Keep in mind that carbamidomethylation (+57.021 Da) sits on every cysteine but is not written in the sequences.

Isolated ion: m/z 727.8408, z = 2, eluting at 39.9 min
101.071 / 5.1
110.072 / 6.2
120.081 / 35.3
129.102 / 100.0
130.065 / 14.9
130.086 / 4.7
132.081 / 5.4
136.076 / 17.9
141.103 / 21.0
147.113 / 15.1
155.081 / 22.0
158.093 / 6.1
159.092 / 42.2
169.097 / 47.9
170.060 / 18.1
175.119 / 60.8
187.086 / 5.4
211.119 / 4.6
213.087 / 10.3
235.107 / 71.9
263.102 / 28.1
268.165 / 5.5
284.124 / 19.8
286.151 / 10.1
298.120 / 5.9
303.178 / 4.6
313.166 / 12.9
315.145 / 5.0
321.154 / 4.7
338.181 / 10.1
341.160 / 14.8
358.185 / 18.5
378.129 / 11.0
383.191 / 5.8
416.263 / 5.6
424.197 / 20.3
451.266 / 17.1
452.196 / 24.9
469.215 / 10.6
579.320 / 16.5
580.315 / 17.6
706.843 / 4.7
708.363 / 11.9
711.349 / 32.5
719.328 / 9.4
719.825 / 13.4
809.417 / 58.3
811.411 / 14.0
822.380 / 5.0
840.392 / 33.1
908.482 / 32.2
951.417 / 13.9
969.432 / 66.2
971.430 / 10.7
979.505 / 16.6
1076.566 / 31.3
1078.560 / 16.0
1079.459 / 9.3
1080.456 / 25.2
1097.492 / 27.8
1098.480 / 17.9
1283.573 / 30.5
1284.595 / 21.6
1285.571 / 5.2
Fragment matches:
* 175.119 = y1 +R
* 338.181 = y2 +Y
* 451.266 = y3 +L
* 711.349 = y5 +ME
* 840.392 = y6 +E
* 969.432 = y7 +E
* 1097.492 = y8 +Q
* 1283.573 = y9 +W
* 358.185 = b2 +(+43.01)-KW
* 158.093 = y1-17
* 321.154 = y2-17
* 822.380 = y6-18
* 951.417 = y7-18
* 341.160 = b2-17
* 469.215 = b3-17
* 719.328 = prec-17^2+
* 101.071 = immonium Q
* 136.076 = immonium Y
* 159.092 = immonium W
* 719.825 = prec-17^2+ M+1
Peptide candidates: {"(+43.01)-KWQEEMELYR": "99%"}
Chemical formula: C64H95N17O20S | Matched intensity: 34% | Backbone bonds with an ion: 8 of 9 | Precursor neutral mass: 1453.667 Da

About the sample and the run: The material is from Homo sapiens. Sample details: material: lung tissue; clinical group: lung squamous cell carcinoma tumor; method: label-free LC-MS/MS, Q Exactive, basic reversed-phase fractionation; fraction: bRPLC fraction 08. The proteins were cleaved with trypsin. The fragmentation method was HCD.